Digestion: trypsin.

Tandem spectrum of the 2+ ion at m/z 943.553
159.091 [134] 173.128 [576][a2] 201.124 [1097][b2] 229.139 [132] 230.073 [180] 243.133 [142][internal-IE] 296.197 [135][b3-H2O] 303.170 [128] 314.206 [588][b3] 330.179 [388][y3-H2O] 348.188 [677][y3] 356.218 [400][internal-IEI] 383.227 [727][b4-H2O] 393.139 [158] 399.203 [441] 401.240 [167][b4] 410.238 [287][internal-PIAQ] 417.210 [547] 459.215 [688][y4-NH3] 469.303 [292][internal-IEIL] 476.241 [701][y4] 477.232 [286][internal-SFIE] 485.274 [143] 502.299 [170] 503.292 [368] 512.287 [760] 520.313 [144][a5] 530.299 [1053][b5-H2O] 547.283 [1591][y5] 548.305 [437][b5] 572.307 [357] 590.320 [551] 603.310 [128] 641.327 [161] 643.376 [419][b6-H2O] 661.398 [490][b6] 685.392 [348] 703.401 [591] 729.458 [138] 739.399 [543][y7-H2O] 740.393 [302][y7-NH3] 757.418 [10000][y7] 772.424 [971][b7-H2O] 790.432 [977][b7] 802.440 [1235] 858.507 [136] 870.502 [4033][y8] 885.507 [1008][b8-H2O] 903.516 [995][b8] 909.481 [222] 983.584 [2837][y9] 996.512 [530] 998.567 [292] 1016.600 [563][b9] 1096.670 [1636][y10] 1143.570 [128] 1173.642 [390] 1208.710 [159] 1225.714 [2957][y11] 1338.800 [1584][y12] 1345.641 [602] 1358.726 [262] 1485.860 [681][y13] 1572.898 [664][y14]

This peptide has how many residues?
It has 17 residues.

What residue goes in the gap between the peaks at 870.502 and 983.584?
The gap is 113.082, which matches leucine or isoleucine (L/I), residue mass 113.084.

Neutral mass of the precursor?
In daltons, 1885.091, from (m/z − 1.00728) × 2.

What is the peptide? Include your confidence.
* SLLSFIEILIPIAQNSK: 99%

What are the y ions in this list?
y3, y4, y5, y7, y8, y9, y10, y11, y12, y13 and y14.

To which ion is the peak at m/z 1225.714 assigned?
Ion: y11. m/z: 1225.714. Corresponds to the last 11 residues (EILIPIAQNSK), charge 1+.